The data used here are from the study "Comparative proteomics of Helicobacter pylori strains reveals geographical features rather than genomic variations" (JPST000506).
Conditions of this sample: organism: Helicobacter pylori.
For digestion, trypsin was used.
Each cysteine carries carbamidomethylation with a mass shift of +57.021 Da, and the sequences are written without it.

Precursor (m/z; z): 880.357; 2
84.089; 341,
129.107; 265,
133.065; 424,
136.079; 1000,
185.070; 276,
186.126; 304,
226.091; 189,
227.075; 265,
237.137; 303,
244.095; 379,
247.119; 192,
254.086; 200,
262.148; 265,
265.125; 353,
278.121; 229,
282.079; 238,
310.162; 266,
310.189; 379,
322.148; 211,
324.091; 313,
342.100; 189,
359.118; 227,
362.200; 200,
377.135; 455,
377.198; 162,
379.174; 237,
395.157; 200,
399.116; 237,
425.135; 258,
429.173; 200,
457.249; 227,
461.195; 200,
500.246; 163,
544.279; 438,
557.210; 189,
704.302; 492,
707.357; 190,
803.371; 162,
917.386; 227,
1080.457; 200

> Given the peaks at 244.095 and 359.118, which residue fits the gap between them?
The gap equals 115.023 and corresponds to aspartate (D), which has a residue mass of 115.027.

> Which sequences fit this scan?
  DQDGYTYNVCSFYK, probability 99%

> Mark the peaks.
y(5) at 704.30, y(4) at 544.28, b(2) at 244.10, y(2) at 310.19, b(2)-NH3 at 227.08, b(4)-NH3 at 399.12, b(3) at 359.12, y(3) at 457.25, y(7) at 917.39, y(8) at 1080.46, b(2)-H2O at 226.09, b(3)-NH3 at 342.10, y(6) at 803.37

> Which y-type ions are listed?
y2, y3, y4, y5, y6, y7 and y8.

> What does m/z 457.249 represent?
The peak at m/z 457.249 belongs to y(3), i.e. the last 3 residues (FYK), charge 1+.